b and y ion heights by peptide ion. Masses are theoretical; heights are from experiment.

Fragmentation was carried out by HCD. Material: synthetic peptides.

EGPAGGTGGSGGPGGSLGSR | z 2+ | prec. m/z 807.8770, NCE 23
1440.635   200 = b(19)+
1353.603   200 = b(18)+
1331.630   400 = y(17)+
1296.582   800 = b(17)+
1260.593   4499 = y(16)+
1203.571   3100 = y(15)+
1183.497   200 = b(16)+
1146.550   1999 = y(14)+
1096.465   200 = b(15)+
1045.502   5400 = y(13)+
988.481   2199 = y(12)+
931.459   1800 = y(11)+
885.370   1000 = b(12)+
844.427   4099 = y(10)+
828.348   600 = b(11)+
787.406   2199 = y(9)+
771.327   800 = b(10)+
743.356   1500 = y(19)++
730.384   3899 = y(8)+
714.845   9999 = y(18)++
684.295   300 = b(9)+
630.800   3100 = y(16)++
627.273   400 = b(8)+
602.289   700 = y(15)++
576.310   900 = y(6)+
573.779   300 = y(14)++
570.252   1100 = b(7)+
519.289   1100 = y(5)+
469.204   800 = b(6)+
432.257   1200 = y(4)+
412.183   900 = b(5)+
355.161   1100 = b(4)+
319.172   3401 = y(3)+
284.124   300 = b(3)+
262.151   900 = y(2)+
175.119   600 = y(1)+

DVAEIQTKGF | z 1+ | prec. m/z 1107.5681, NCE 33
942.489   1600 = b(9)+
893.473   700 = y(8)+
757.373   1200 = b(7)+
693.393   1300 = y(6)+
656.325   1200 = b(6)+
580.309   2300 = y(5)+
528.266   3300 = b(5)+
452.250   3200 = y(4)+
415.182   9999 = b(4)+
351.203   3200 = y(3)+
286.140   3798 = b(3)+
215.103   2500 = b(2)+

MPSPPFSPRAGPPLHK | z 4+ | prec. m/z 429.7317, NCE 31
1206.674   400 = y(11)+
972.574   300 = y(9)+
744.410   1500 = y(14)++
700.893   4299 = y(13)++
657.307   1200 = b(6)+
652.367   9999 = y(12)++
603.841   3200 = y(11)++
563.279   3701 = b(11)++
530.307   5898 = y(10)++
510.238   2099 = b(5)+
494.309   3300 = y(4)+
486.791   4499 = y(9)++
467.598   7201 = y(13)+++
435.247   1999 = y(12)+++
413.185   2199 = b(4)+
397.256   1400 = y(3)+
316.133   2300 = b(3)+
284.172   5097 = y(2)+
229.101   1500 = b(2)+
147.113   1700 = y(1)+

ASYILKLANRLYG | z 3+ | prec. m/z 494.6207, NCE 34
1160.715   300 = y(10)+
1047.631   3000 = y(9)+
934.547   4699 = y(8)+
860.524   200 = b(8)+
806.452   9999 = y(7)+
705.909   1500 = y(12)++
693.368   6201 = y(6)+
662.393   1700 = y(11)++
622.331   1899 = y(5)+
580.861   2099 = y(10)++
524.319   2800 = y(9)++
508.288   400 = y(4)+
467.777   3999 = y(8)++
435.224   200 = b(4)+
322.140   400 = b(3)+
239.103   500 = y(2)+
159.076   2300 = b(2)+

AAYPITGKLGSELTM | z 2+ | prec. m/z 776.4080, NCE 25
1301.710   600 = b(13)+
1246.671   3200 = y(12)+
1188.626   400 = b(12)+
1149.618   700 = y(11)+
1036.534   2199 = y(10)+
972.551   100 = b(10)+
935.487   1200 = y(9)+
915.530   200 = b(9)+
878.465   200 = y(8)+
750.370   200 = y(7)+
705.371   3601 = y(13)++
701.882   500 = b(14)++
674.351   100 = b(7)+
651.359   300 = b(13)++
623.839   9999 = y(12)++
617.329   600 = b(6)+
594.817   400 = b(12)++
516.282   400 = b(5)+
403.198   600 = b(4)+
364.190   300 = y(3)+
306.145   1500 = b(3)+
251.106   2400 = y(2)+
150.058   500 = y(1)+
143.081   200 = b(2)+

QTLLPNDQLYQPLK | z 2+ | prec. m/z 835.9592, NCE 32
1441.805   600 = y(12)+
1328.721   1200 = y(11)+
1215.637   9999 = y(10)+
1118.584   700 = y(9)+
1004.541   600 = y(8)+
889.514   800 = y(7)+
761.456   600 = y(6)+
664.864   300 = y(11)++
648.372   1200 = y(5)+
608.322   1999 = y(10)++
485.308   800 = y(4)+
456.282   700 = b(4)+
357.250   3501 = y(3)+
343.198   3999 = b(3)+
260.197   300 = y(2)+
230.114   4299 = b(2)+
147.113   700 = y(1)+

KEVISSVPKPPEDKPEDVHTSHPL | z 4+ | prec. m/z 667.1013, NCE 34
1259.638   204 = y(11)+
1131.543   919 = y(10)+
1098.550   204 = y(20)++
1034.490   102 = y(9)+
968.578   204 = b(9)+
961.984   510 = y(17)++
938.489   204 = b(17)++
913.458   204 = y(16)++
905.448   408 = y(8)+
849.410   3674 = y(15)++
800.884   1326 = y(14)++
790.421   510 = y(7)+
770.397   306 = y(21)+++
752.357   204 = y(13)++
743.430   2040 = b(7)+
732.703   204 = y(20)+++
691.352   816 = y(6)+
687.836   306 = y(12)++
644.361   1020 = b(6)+
641.658   204 = y(17)+++
609.307   306 = y(16)+++
566.609   2755 = y(15)+++
566.275   816 = y(10)++
557.329   204 = b(5)+
554.293   919 = y(5)+
534.258   714 = y(14)+++
533.319   204 = b(10)++
470.297   816 = b(4)+
453.246   306 = y(4)+
395.714   714 = y(7)++
366.214   612 = y(3)+
357.213   1429 = b(3)+
346.180   714 = y(6)++
258.145   919 = b(2)+
229.155   9999 = y(2)+
132.102   204 = y(1)+